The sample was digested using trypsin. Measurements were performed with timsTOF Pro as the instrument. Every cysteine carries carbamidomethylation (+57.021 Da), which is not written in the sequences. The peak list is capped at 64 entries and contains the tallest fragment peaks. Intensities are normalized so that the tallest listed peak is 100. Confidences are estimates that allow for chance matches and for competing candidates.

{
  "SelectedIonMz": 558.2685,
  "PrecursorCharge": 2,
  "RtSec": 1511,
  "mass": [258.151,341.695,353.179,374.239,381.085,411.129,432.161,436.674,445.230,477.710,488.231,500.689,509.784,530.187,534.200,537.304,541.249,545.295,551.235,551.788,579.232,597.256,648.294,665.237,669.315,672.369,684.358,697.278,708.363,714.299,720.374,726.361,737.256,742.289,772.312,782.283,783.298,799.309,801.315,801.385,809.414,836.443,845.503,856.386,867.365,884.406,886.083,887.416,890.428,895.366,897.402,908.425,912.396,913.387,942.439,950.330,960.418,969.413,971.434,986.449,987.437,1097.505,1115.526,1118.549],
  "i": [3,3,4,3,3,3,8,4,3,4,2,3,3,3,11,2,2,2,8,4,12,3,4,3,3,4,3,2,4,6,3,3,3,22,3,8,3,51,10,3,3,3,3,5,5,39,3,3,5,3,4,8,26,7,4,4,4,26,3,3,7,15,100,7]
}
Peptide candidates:
1) RDCFYGIGK (99%)
Monoisotopic mass: 1114.5230 Da | Bonds covered: 6 of 8 | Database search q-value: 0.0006 | Protein match: Putative keratin-associated protein (A0A8K1W198) | Residues: 40-48 | Observed mass: 1114.522 Da | Order not fixed by the main ion series: R1-C3
Annotated peaks: 374.239 [y4], 432.161 [b3], 537.304 [y5], 551.235 [a4], 579.232 [b4], 684.358 [y6], 714.299 [a5], 742.289 [b5], 782.283 [b6-NH3], 799.309 [b6], 895.366 [b7-NH3], 912.396 [b7], 969.413 [b8]